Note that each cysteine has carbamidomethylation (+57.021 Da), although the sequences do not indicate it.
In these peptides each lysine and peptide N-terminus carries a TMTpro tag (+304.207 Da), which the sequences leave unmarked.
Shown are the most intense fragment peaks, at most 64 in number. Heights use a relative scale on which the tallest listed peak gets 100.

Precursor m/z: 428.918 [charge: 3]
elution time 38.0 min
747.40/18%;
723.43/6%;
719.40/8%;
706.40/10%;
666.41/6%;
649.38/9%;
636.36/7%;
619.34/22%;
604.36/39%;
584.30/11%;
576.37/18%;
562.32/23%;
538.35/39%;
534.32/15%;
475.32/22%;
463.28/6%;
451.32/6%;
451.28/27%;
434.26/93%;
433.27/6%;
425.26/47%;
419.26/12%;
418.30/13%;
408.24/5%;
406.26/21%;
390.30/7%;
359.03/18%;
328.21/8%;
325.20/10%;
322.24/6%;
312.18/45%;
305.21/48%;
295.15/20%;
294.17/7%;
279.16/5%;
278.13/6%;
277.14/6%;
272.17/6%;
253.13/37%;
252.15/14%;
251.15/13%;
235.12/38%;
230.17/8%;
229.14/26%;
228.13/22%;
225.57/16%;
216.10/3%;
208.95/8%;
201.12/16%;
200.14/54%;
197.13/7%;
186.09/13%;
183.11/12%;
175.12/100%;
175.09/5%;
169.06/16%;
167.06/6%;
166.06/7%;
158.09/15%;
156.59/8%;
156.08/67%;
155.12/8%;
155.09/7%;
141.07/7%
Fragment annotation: 175.12 (y1+ +R), 312.18 (y2+ +H), 156.59 (y2++), 425.26 (y3+ +L), 538.35 (y4+ +L), 666.41 (y5+ +Q), 723.43 (y6+ +G), 434.26 (b1+ +E), 562.32 (b2+ +Q), 619.34 (b3+ +G), 747.40 (b4+ +Q), 158.09 (y1-NH3+), 294.17 (y2-H2O+), 295.15 (y2-NH3+), 408.24 (y3-NH3+), 649.38 (y5-NH3+), 325.20 (y5-NH3++), 706.40 (y6-NH3+), 406.26 (a1+), 534.32 (a2+), 719.40 (a4+), 186.09 (internal QG), 251.15 (internal LH), 305.21 (intact tag)
Assignment: EQGQLLHR, probability 99%
Modified residues: only the fixed ones
Chemical formula: C49[13C]7H94N16[15N]2O16
Calculated mass: 1283.7271 Da
Explained intensity: 49%
Measured neutral mass: 1283.732 Da

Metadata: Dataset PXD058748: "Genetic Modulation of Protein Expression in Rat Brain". Sample: Rattus norvegicus. The sample: material: whole brain. Proteolytic enzyme: trypsin. How were the spectra acquired? On Orbitrap Fusion, using HCD.